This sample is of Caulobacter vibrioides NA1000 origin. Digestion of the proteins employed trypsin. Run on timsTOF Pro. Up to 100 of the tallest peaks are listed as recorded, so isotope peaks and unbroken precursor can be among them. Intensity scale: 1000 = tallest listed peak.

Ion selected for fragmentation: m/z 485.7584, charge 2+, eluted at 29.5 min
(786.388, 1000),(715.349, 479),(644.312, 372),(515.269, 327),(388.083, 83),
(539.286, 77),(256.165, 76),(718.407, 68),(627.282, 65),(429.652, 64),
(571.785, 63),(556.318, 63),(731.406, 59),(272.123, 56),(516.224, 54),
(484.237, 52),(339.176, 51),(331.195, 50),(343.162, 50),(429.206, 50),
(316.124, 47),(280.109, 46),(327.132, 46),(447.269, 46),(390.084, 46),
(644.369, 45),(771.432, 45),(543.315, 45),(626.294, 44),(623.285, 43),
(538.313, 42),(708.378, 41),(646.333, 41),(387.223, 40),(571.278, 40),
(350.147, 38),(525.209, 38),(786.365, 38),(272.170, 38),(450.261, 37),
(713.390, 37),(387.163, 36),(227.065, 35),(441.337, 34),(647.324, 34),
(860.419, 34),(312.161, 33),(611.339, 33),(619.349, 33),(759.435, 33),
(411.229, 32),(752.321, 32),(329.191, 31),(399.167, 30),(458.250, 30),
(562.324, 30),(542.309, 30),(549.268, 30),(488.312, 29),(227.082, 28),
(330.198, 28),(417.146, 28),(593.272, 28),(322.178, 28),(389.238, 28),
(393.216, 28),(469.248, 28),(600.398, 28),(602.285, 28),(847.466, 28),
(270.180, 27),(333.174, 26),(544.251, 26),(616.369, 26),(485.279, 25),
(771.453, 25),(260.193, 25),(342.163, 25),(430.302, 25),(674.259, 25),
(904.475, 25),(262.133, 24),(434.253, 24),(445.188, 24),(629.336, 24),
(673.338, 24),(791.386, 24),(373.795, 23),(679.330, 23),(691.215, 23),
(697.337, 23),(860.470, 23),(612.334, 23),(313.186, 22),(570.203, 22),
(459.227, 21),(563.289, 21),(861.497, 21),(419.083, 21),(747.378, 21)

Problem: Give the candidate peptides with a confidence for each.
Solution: ALAAEWGPR [0.99]

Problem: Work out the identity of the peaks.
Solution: b3 256.165, int AAE 272.123, y2 272.170, y3-NH3 312.161, y3 329.191, int AEW 387.163, y4 515.269, y5-H2O 626.294, y5-NH3 627.282, y5 644.312, y6-H2O 697.337, y6 715.349, y7 786.388

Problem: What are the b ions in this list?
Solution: b3.

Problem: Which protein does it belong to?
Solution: D-xylose 1-dehydrogenase (CCNA_01345, A0A0H3C943), residues 180 to 188.

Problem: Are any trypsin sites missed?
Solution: The peptide contains none.

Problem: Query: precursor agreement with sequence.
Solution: With a calculated m/z of 485.7589, the error comes to -1.0 ppm.